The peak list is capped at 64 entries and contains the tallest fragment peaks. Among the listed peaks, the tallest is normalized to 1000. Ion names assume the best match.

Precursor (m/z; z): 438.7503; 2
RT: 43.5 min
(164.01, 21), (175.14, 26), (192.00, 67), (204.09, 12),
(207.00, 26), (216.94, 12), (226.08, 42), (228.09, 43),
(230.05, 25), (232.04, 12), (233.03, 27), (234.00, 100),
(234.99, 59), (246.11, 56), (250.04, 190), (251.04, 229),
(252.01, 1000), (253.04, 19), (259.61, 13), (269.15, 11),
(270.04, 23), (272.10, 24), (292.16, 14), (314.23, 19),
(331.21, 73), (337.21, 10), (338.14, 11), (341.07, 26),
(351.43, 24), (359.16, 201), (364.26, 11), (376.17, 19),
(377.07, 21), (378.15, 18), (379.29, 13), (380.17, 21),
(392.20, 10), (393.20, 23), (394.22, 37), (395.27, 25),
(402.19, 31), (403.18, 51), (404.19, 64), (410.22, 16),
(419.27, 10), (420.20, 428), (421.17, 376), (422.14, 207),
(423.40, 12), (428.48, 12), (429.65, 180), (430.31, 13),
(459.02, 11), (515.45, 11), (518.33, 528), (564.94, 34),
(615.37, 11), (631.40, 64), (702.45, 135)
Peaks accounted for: y4 at 518.33, y5 +L at 631.40, y6 +A at 702.45, b3 +SSA at 246.11, b4 +L at 359.16, y3-H2O at 403.18, y3-NH3 at 404.19, b3-H2O at 228.09, a4 at 331.21, p-H2O++ at 429.65
Putative peptide: SSALPFVR, almost certain, 99%
Modified residues: none
Precursor mass error: -0.5 ppm
Explained intensity: 29%
Backbone bonds with an ion: 3 of 7
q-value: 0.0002
Observed mass: 875.486 Da
Order not fixed by the main ion series: P5-R8

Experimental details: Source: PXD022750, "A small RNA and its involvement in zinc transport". Sample origin: Haloferax volcanii. Sample details: strain: H66; genotype: wild type; material: cells; extract: cytosolic fraction; medium: Hv-Ca medium with uracil; time: exponential phase (OD650 0.6-0.74). Enzyme: trypsin. MS2 spectra: CID, acquired on LTQ Orbitrap Velos. Fragment masses are of low resolution, good to about 0.5 m/z.